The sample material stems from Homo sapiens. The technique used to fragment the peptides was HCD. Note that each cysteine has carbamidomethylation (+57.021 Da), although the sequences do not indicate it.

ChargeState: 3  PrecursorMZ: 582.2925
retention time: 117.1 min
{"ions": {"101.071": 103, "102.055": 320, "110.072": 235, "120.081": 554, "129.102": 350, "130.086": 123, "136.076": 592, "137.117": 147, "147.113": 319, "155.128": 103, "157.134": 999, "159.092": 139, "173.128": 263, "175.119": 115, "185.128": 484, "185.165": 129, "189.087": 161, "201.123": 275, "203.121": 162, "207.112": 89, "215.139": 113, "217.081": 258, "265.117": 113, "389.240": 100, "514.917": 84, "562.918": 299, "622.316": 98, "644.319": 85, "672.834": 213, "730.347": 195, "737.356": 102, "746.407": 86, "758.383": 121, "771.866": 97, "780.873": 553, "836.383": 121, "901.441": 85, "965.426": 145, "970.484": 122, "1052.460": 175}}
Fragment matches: 147.113 y1, 389.240 y3, 970.484 y8, 622.316 y11^2+, 672.834 y12^2+, 737.356 y13^2+, 780.873 y14^2+, 185.128 b2, 129.102 y1-H2O, 130.086 y1-NH3, 771.866 y14-H2O^2+, 157.134 a2, 102.055 Imm-E, 110.072 Imm-H
Putative IDs: {"ALSETSSVSHIEDLEK": "99%"}
Elemental formula: C73H121N19O30 | Theoretical neutral mass: 1743.8527 Da | Error: +1.7 ppm | Share of listed intensity explained: 47% | Bonds covered: 7 of 15 | Protein: Pyridoxal-dependent decarboxylase domain-containing protein 1 (PDXDC1, Q6P996) | Protein's organism: Homo sapiens | Measured neutral mass: 1743.856 Da